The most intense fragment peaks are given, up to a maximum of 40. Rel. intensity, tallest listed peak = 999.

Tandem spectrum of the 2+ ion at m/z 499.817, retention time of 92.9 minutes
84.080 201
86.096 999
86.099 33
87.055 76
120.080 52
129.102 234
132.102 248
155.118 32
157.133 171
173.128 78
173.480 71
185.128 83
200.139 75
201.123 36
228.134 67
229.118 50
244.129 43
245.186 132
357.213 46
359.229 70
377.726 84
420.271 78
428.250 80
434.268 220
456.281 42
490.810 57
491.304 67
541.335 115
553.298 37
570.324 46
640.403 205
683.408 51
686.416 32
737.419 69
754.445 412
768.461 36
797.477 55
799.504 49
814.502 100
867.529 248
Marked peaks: 132.10 (y1 +I), 245.19 (y2 +L), 359.23 (y3 +N), 814.50 (y7), 185.13 (b2 +AL), 428.25 (b4 +KD), 541.34 (b5 +L), 640.40 (b6 +V), 754.45 (b7 +N), 377.73 (b7²⁺), 867.53 (b8 +L), 434.27 (b8²⁺), 797.48 (y7-NH3), 737.42 (b7-NH3), 157.13 (a2), 490.81 (precursor-H2O²⁺), 491.30 (precursor-NH3²⁺), 200.14 (internal NL-CO), 201.12 (internal DL-CO), 228.13 (internal NL), 229.12 (internal DL), 244.13 (internal KD), 357.21 (internal LKD), 456.28 (internal KDLV), 84.08 (imm(K-NH3)), 86.10 (imm(L/I)), 87.06 (imm(N))
Top hit: ALKDLVNLI [high]
Modified residues: none | Elemental formula: C46H83N11O13 | Calculated mass: 997.6172 Da | Share of listed intensity explained: 83% | Taxon: Homo sapiens | Neutral mass: 997.619 Da

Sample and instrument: The sample was prepared from Homo sapiens. Conditions of this sample: run type: fraction series; strain: SK-N-MC expressing HLA-A*02:01; material: cells; health: Ewing sarcoma; treatment: interferon gamma; dose: 100 IU/mL; time: 24 h; extract: HLA class I peptides (bb7.2 immunoprecipitation); fraction: 3. A protease was not used on the sample before the peptides were measured. These are HCD spectra acquired on Orbitrap Fusion.